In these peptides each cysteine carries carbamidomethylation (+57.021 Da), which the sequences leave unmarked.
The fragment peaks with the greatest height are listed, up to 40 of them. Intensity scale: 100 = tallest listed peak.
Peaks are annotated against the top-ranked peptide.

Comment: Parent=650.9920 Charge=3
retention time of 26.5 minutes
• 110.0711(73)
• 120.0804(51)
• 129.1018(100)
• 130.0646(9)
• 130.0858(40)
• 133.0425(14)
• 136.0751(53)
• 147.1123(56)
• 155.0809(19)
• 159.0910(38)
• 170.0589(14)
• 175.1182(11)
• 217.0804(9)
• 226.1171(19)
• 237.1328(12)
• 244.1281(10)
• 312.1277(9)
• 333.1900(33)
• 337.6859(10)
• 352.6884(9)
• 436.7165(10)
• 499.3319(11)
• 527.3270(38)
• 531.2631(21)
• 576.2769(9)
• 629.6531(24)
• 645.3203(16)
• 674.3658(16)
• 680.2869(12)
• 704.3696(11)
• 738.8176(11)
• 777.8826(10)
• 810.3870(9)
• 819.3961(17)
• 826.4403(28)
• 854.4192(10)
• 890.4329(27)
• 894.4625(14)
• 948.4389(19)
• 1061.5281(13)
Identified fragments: y1 at 147.1123 | y2 at 333.1900 | y4 at 576.2769 | y5 at 704.3696 | y5(2+) at 352.6884 | y6 at 819.3961 | y7 at 948.4389 | y8 at 1061.5281 | y8(2+) at 531.2631 | b5 at 527.3270 | b6 at 674.3658 | b6(2+) at 337.6859 | b8 at 890.4329 | y1-H2O at 129.1018 | y1-NH3 at 130.0858 | b8-CH4SO at 826.4403 | b8-H2O(2+) at 436.7165 | a5 at 499.3319 | prec-CH4SO(3+) at 629.6531 | prec-NH3(3+) at 645.3203 | internal-TD at 217.0804 | internal-DK at 244.1281 | Imm-W at 159.0910
Leading candidate: GRLTVM(ox)TDLEDKNEWK, very high
Theoretical neutral mass: 1949.9517 Da
Protein match: Vesicular integral-membrane protein VIP36 (LMAN2, Q12907)

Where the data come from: Sample: Homo sapiens. Experimental condition: material: urine; clinical group: healthy; extract: protein fraction (ultrafiltration retentate, digested); fraction: fraction 7-9; method: LC-MS/MS, Q Exactive. Fragmentation mode: HCD.